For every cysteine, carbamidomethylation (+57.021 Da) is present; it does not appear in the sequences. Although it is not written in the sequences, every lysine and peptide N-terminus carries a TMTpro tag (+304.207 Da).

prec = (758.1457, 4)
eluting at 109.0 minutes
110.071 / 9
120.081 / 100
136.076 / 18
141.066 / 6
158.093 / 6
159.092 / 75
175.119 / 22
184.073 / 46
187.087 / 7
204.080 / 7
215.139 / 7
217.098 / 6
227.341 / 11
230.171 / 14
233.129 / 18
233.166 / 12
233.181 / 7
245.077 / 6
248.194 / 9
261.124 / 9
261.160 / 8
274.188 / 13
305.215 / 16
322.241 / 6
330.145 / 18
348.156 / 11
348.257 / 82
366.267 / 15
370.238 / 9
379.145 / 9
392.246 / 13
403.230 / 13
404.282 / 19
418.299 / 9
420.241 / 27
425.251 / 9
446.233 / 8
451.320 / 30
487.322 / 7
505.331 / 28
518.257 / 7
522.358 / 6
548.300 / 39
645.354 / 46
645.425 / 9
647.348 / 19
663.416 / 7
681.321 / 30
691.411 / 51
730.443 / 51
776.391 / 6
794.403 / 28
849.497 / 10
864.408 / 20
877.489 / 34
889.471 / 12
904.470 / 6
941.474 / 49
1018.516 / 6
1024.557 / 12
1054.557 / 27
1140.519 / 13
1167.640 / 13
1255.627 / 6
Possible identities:
  VTWWFCAFPYSLLIFIYDEVR - confident
Elemental formula: C144[13C]7H210N28[15N]2O34S; Mass error: +0.5 ppm; Matched intensity: 55%; Backbone bonds with an ion: 15 of 20; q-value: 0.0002
Marked peaks: 175.119: y1, 274.188: y2, 403.230: y3, 518.257: y4, 681.321: y5, 794.403: y6, 941.474: y7, 1054.557: y8, 1167.640: y9, 404.282: b1, 505.331: b2, 691.411: b3, 877.489: b4, 1024.557: b5, 1255.627: b7, 158.093: y1-NH3, 776.391: y6-H2O, 487.322: b2-H2O, 663.416: a3, 849.497: a4, 233.129: internal-PY-CO, 233.166: internal-IF-CO, 245.077: internal-DE, 261.124: internal-PY, 261.160: internal-IF, 330.145: internal-PYS-H2O, 348.156: internal-PYS, 379.145: internal-FCA, 120.081: Imm-F, 136.076: Imm-Y, 159.092: Imm-W, 305.215: intact tag

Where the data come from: The biological material was derived from Rattus norvegicus. The sample: material: hippocampus; time: young adult (8 weeks old at start); tmt mix: ethanol gavage and water gavage rats; fraction: 11. The protein sample was treated with trypsin for digestion. Acquisition instrument: Q Exactive HF.